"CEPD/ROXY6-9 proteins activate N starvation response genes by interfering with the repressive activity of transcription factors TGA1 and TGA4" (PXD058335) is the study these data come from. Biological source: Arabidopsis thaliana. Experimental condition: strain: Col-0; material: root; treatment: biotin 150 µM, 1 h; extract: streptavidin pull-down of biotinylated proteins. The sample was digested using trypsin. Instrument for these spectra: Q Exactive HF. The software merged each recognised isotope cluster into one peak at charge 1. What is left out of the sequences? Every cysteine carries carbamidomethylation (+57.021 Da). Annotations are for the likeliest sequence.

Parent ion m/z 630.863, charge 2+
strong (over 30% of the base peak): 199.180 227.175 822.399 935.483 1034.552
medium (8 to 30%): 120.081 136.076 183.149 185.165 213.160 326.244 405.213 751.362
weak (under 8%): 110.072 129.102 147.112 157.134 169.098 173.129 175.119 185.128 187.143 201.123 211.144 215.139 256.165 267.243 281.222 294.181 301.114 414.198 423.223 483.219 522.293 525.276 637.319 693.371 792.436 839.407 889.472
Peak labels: 147.112 (y1 +K); 294.181 (y2 +F); 423.223 (y3 +T[+27.9949]); 522.293 (y4 +V); 637.319 (y5 +D); 751.362 (y6 +N); 822.399 (y7 +A); 935.483 (y8 +I); 1034.552 (y9 +V); 227.175 (b2 +LL); 326.244 (b3 +V); 129.102 (y1-H2O); 405.213 (y3-H2O); 199.180 (a2); 157.134 (IA-CO internal); 185.128 (IA internal); 185.165 (LV-CO internal); 213.160 (LV internal); 301.114 (AND internal); 414.198 (IAND internal); 120.081 (immonium F)
Proposed peptides:
1. LLVIANDVT[+27.9949]FK [high]
Modifications: formylation on T9
Calculated monoisotopic mass: 1259.7125 Da
Share of listed intensity explained: 85%
Precursor neutral mass: 1259.711 Da